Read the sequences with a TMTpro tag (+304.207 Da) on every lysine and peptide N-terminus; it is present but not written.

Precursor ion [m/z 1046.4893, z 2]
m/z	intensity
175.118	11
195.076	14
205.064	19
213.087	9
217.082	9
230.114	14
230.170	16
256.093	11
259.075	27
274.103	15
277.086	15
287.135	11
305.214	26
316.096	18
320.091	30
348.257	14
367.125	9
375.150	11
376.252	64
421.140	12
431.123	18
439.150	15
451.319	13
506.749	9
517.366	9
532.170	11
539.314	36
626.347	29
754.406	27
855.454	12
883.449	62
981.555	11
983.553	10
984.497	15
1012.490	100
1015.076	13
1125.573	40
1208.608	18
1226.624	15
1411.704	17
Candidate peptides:
1. AYSQEEITQGLEM(+15.99)GDT: very strong
Formula: C81[13C]7H139N19[15N]2O35S
Share of listed intensity explained: 78%
Backbone bonds with an ion: 10 of 15
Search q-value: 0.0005
From protein: Retinoic acid-induced protein 3 (Gprc5a, Q8BHL4)
Location: 301-316
Fragment annotation:
* 205.064 = int(M(+15.99)G)
* 217.082 = y2-H2O
* 230.114 = int(TQ)
* 259.075 = int(EM(+15.99)-H2O)
* 274.103 = y3-H2O
* 277.086 = int(EM(+15.99))
* 287.135 = int(TQG)
* 305.214 = intact tag
* 320.091 = int(M(+15.99)GD)
* 348.257 = a1
* 375.150 = y4-CH4SO
* 376.252 = b1
* 421.140 = y4-H2O
* 439.150 = y4
* 539.314 = b2
* 626.347 = b3
* 754.406 = b4
* 855.454 = a5
* 883.449 = b5
* 984.497 = a6
* 1012.490 = b6
* 1125.573 = b7
* 1208.608 = b8-H2O
* 1226.624 = b8
* 1411.704 = b10

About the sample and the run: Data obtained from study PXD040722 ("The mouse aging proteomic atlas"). The analysed material came from Mus musculus. Sample details: strain: C57BL/6J; genotype: wild type; mixed in run: ages 6, 15, 24 and 30 months. The enzyme used for digestion was trypsin. Instrument of acquisition: Orbitrap Fusion Lumos.